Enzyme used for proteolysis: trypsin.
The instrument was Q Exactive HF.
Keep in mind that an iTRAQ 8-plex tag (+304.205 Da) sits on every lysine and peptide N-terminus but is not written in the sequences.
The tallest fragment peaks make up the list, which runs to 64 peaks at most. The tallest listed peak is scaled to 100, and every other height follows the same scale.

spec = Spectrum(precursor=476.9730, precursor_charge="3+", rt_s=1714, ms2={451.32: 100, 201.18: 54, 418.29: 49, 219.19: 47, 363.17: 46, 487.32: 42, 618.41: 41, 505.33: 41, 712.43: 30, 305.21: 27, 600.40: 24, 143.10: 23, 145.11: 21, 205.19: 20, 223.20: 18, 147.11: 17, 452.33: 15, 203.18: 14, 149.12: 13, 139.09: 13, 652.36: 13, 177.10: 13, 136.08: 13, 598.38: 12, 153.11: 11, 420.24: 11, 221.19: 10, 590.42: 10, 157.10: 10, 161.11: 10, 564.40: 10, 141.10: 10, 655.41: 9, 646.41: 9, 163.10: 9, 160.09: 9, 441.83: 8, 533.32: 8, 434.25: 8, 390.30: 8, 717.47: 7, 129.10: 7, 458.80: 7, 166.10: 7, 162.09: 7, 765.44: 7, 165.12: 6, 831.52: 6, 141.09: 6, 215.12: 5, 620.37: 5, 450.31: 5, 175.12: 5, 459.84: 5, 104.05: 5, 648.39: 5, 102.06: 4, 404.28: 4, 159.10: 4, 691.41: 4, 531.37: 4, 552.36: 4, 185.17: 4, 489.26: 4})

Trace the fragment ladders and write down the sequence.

Precursor record: m/z 476.9730 | charge 3+ | neutral mass 1427.897 Da.

y ladder (C-terminus first), start = water + proton (19.018):
y1 451.32: +432.30 = K(+304.21)
y2 598.38: +147.06 = F
y3 655.41: +57.03 = G
y4 712.43: +57.02 = G
Interval from the last y ion to the full peptide (MH+): 716.47 = an unresolved gap

For the b series, read from the N-terminus and start from a proton (1.007):
b1 418.29: +417.28 = L/I with the terminal +304.21
b2 505.33: +87.04 = S
b3 618.41: +113.08 = L/I
b(n) 831.52: +213.11 = tentatively G + R, or N + V, order unknown
Mass difference, last b ion to MH+ minus H2O: 579.37 = tentatively F + K(+304.21), order unknown

Between the cleavages of b 618.41 and y 712.43, by the precursor mass: 99.07 = V

The peptide matched here is ISLVGGFK; its mass is calculated as 1427.896 Da. The masses do not tell L from I, so that choice is not read from the ladders.

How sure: 0.99
Peaks accounted for: 451.32 (y1) | 418.29 (b1) | 487.32 (b2-H2O) | 618.41 (b3) | 505.33 (b2) | 712.43 (y4) | 305.21 (intact tag) | 600.40 (b3-H2O) | 598.38 (y2) | 590.42 (a3) | 655.41 (y3) | 390.30 (a1) | 831.52 (b6)